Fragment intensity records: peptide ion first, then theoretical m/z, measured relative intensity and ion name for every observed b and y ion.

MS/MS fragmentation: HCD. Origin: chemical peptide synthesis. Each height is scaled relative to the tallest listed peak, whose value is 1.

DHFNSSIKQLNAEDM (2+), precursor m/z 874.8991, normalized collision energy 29
> 150.058 (int. 0.08) <y1>
> 253.093 (int. 1.00) <b2>
> 265.085 (int. 0.17) <y2>
> 394.128 (int. 0.05) <y3>
> 400.162 (int. 0.41) <b3>
> 465.165 (int. 0.04) <y4>
> 514.204 (int. 0.16) <b4>
> 529.257 (int. 0.05) <b9++>
> 579.208 (int. 0.06) <y5>
> 585.799 (int. 0.07) <b10++>
> 601.237 (int. 0.11) <b5>
> 642.820 (int. 0.08) <b11++>
> 678.339 (int. 0.12) <b12++>
> 688.269 (int. 0.09) <b6>
> 692.292 (int. 0.03) <y6>
> 742.860 (int. 0.18) <b13++>
> 748.856 (int. 0.01) <y13++>
> 800.374 (int. 0.33) <b14++>
> 801.353 (int. 0.19) <b7>
> 817.386 (int. 0.07) <y14++>
> 820.351 (int. 0.05) <y7>
> 929.448 (int. 0.09) <b8>
> 948.445 (int. 0.13) <y8>
> 1057.506 (int. 0.07) <b9>
> 1061.530 (int. 0.03) <y9>
> 1148.562 (int. 0.04) <y10>
> 1170.590 (int. 0.12) <b10>
> 1235.594 (int. 0.05) <y11>
> 1284.633 (int. 0.05) <b11>
> 1349.637 (int. 0.07) <y12>
> 1355.670 (int. 0.02) <b12>
> 1496.705 (int. 0.02) <y13>

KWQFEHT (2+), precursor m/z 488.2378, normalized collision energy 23
> 120.066 (int. 0.13) <y1>
> 257.124 (int. 0.22) <y2>
> 315.182 (int. 0.09) <b2>
> 386.167 (int. 0.06) <y3>
> 424.190 (int. 0.07) <y6++>
> 428.709 (int. 1.00) <b6++>
> 443.240 (int. 0.08) <b3>
> 533.235 (int. 0.19) <y4>
> 590.309 (int. 0.04) <b4>
> 661.294 (int. 0.31) <y5>
> 719.351 (int. 0.22) <b5>
> 847.373 (int. 0.69) <y6>
> 856.410 (int. 0.07) <b6>

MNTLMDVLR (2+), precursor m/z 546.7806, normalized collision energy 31
> 175.119 (int. 0.09) <y1>
> 246.091 (int. 0.38) <b2>
> 288.203 (int. 0.06) <y2>
> 317.173 (int. 0.01) <y5++>
> 347.138 (int. 0.23) <b3>
> 373.715 (int. 0.03) <y6++>
> 387.271 (int. 0.18) <y3>
> 460.222 (int. 0.02) <b4>
> 502.298 (int. 0.31) <y4>
> 633.339 (int. 1.00) <y5>
> 746.423 (int. 0.52) <y6>
> 847.471 (int. 0.83) <y7>
> 961.514 (int. 0.34) <y8>

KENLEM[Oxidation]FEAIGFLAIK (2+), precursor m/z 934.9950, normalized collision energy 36
> 147.113 (int. 1.00) <y1>
> 258.145 (int. 0.20) <b2>
> 260.197 (int. 0.75) <y2>
> 331.234 (int. 0.61) <y3>
> 372.188 (int. 0.18) <b3>
> 444.318 (int. 0.45) <y4>
> 485.272 (int. 0.18) <b4>
> 519.234 (int. 0.15) <b8++>
> 554.753 (int. 0.15) <b9++>
> 591.386 (int. 0.15) <y5>
> 611.295 (int. 0.04) <b10++>
> 614.314 (int. 0.22) <b5>
> 639.805 (int. 0.06) <b11++>
> 648.408 (int. 0.62) <y6>
> 761.350 (int. 0.06) <b6>
> 761.492 (int. 0.13) <y7>
> 832.529 (int. 0.17) <y8>
> 908.418 (int. 0.11) <b7>
> 961.572 (int. 0.14) <y9>
> 1037.461 (int. 0.19) <b8>
> 1221.582 (int. 0.12) <b10>
> 1278.604 (int. 0.40) <b11>
> 1425.672 (int. 0.13) <b12>

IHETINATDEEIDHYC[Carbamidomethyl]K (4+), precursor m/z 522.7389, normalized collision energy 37
> 147.113 (int. 1.00) <y1>
> 251.150 (int. 0.85) <b2>
> 304.136 (int. 0.09) <y4++>
> 307.143 (int. 0.35) <y2>
> 380.193 (int. 0.46) <b3>
> 470.207 (int. 0.40) <y3>
> 481.241 (int. 0.81) <b4>
> 482.713 (int. 0.10) <y7++>
> 547.235 (int. 0.19) <y8++>
> 594.325 (int. 0.19) <b5>
> 604.748 (int. 0.27) <y9++>
> 607.266 (int. 0.44) <y4>
> 655.272 (int. 0.17) <y10++>
> 690.790 (int. 0.11) <y11++>
> 708.367 (int. 0.26) <b6>
> 722.293 (int. 0.48) <y5>
> 779.405 (int. 0.15) <b7>
> 835.377 (int. 0.34) <y6>
> 964.419 (int. 0.24) <y7>

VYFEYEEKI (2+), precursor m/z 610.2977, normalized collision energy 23
> 132.102 (int. 0.02) <y1>
> 260.197 (int. 0.05) <y2>
> 263.139 (int. 0.44) <b2>
> 389.239 (int. 0.04) <y3>
> 479.232 (int. 0.11) <y7++>
> 518.282 (int. 0.03) <y4>
> 539.250 (int. 0.05) <b4>
> 544.750 (int. 0.03) <b8++>
> 681.345 (int. 0.18) <y5>
> 702.313 (int. 0.02) <b5>
> 810.388 (int. 0.21) <y6>
> 831.356 (int. 0.02) <b6>
> 957.456 (int. 1.00) <y7>
> 960.399 (int. 0.03) <b7>
> 1088.494 (int. 0.02) <b8>

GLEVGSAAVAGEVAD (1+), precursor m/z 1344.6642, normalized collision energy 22
> 561.251 (int. 0.10) <y6>
> 614.314 (int. 0.11) <b7>
> 660.320 (int. 0.19) <y7>
> 685.352 (int. 0.36) <b8>
> 731.357 (int. 0.18) <y8>
> 784.420 (int. 0.72) <b9>
> 855.457 (int. 0.52) <b10>
> 912.479 (int. 0.20) <b11>
> 946.448 (int. 0.13) <y11>
> 1041.521 (int. 0.78) <b12>
> 1140.589 (int. 1.00) <b13>
> 1211.627 (int. 0.62) <b14>

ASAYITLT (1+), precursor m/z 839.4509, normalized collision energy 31
> 159.076 (int. 0.04) <b2>
> 230.114 (int. 0.23) <b3>
> 233.150 (int. 0.16) <y2>
> 334.197 (int. 0.08) <y3>
> 393.177 (int. 1.00) <b4>
> 447.281 (int. 0.09) <y4>
> 506.261 (int. 0.37) <b5>
> 607.309 (int. 0.26) <b6>
> 720.393 (int. 0.03) <b7>

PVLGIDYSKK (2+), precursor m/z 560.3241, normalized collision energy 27
> 147.113 (int. 0.07) <y1>
> 197.128 (int. 0.69) <b2>
> 275.208 (int. 0.02) <y2>
> 310.213 (int. 0.17) <b3>
> 362.240 (int. 0.03) <y3>
> 367.234 (int. 0.06) <b4>
> 405.721 (int. 0.01) <y7++>
> 462.263 (int. 0.11) <y8++>
> 480.318 (int. 0.04) <b5>
> 511.798 (int. 0.06) <y9++>
> 525.303 (int. 0.11) <y4>
> 595.345 (int. 0.07) <b6>
> 640.330 (int. 0.10) <y5>
> 753.414 (int. 0.06) <y6>
> 758.408 (int. 0.01) <b7>
> 810.436 (int. 0.44) <y7>
> 845.440 (int. 0.02) <b8>
> 923.520 (int. 1.00) <y8>
> 973.535 (int. 0.04) <b9>
> 1022.588 (int. 0.13) <y9>

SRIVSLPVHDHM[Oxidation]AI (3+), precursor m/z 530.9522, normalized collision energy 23
> 132.102 (int. 0.40) <y1>
> 203.139 (int. 0.28) <y2>
> 272.166 (int. 0.10) <b5++>
> 328.708 (int. 0.06) <b6++>
> 350.174 (int. 0.28) <y3>
> 370.163 (int. 0.40) <y6++>
> 377.235 (int. 0.53) <b7++>
> 426.769 (int. 0.06) <b8++>
> 468.224 (int. 1.00) <y8++>
> 495.298 (int. 0.36) <b9++>
> 543.325 (int. 0.26) <b5>
> 552.812 (int. 0.19) <b10++>
> 602.260 (int. 0.20) <y5>
> 621.341 (int. 0.68) <b11++>
> 656.409 (int. 0.91) <b6>
> 674.358 (int. 0.06) <y12++>
> 694.859 (int. 0.59) <b12++>
> 730.377 (int. 0.61) <b13++>
> 838.388 (int. 0.07) <y7>
> 852.530 (int. 0.25) <b8>
> 935.440 (int. 0.15) <y8>

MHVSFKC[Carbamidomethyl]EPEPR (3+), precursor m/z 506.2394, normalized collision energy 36
> 175.119 (int. 0.16) <y1>
> 249.637 (int. 0.10) <y4++>
> 269.107 (int. 0.84) <b2>
> 272.172 (int. 1.00) <y2>
> 368.175 (int. 0.24) <b3>
> 401.214 (int. 0.04) <y3>
> 455.207 (int. 0.06) <b4>
> 458.221 (int. 0.10) <y7++>
> 498.267 (int. 0.95) <y4>
> 531.755 (int. 0.03) <y8++>
> 575.271 (int. 0.08) <y9++>
> 602.276 (int. 0.01) <b5>
> 624.806 (int. 0.04) <y10++>
> 627.310 (int. 0.19) <y5>
> 693.335 (int. 0.04) <y11++>
> 730.370 (int. 0.01) <b6>
> 787.340 (int. 0.52) <y6>
> 915.435 (int. 0.15) <y7>
> 1062.504 (int. 0.04) <y8>
> 1149.536 (int. 0.10) <y9>

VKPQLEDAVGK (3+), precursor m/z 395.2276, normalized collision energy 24
> 147.113 (int. 0.17) <y1>
> 204.134 (int. 0.25) <y2>
> 227.145 (int. 0.02) <b4++>
> 228.171 (int. 0.16) <b2>
> 245.137 (int. 0.03) <y5++>
> 283.687 (int. 0.07) <b5++>
> 303.203 (int. 0.17) <y3>
> 309.658 (int. 0.02) <y6++>
> 348.208 (int. 0.05) <b6++>
> 366.200 (int. 0.04) <y7++>
> 374.240 (int. 0.14) <y4>
> 405.721 (int. 0.04) <b7++>
> 453.282 (int. 0.12) <b4>
> 478.756 (int. 0.98) <y9++>
> 489.267 (int. 0.61) <y5>
> 490.774 (int. 0.05) <b9++>
> 542.803 (int. 1.00) <y10++>
> 566.366 (int. 0.06) <b5>
> 618.309 (int. 0.31) <y6>
> 731.393 (int. 0.11) <y7>
> 810.436 (int. 0.03) <b7>
> 881.473 (int. 0.04) <b8>

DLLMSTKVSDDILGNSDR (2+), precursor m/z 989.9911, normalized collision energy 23
> 175.119 (int. 0.46) <y1>
> 229.118 (int. 0.11) <b2>
> 342.202 (int. 0.32) <b3>
> 548.242 (int. 0.37) <y5>
> 661.323 (int. 0.15) <b6>
> 661.326 (int. 0.15) <y6>
> 753.873 (int. 0.14) <y14++>
> 774.410 (int. 0.48) <y7>
> 819.394 (int. 0.28) <y15++>
> 888.486 (int. 0.61) <b8>
> 889.437 (int. 0.71) <y8>
> 932.478 (int. 0.64) <y17++>
> 975.518 (int. 0.11) <b9>
> 1090.545 (int. 0.65) <b10>
> 1091.496 (int. 1.00) <y10>
> 1190.565 (int. 0.78) <y11>
> 1205.572 (int. 0.31) <b11>
> 1318.656 (int. 0.13) <b12>
> 1318.660 (int. 0.13) <y12>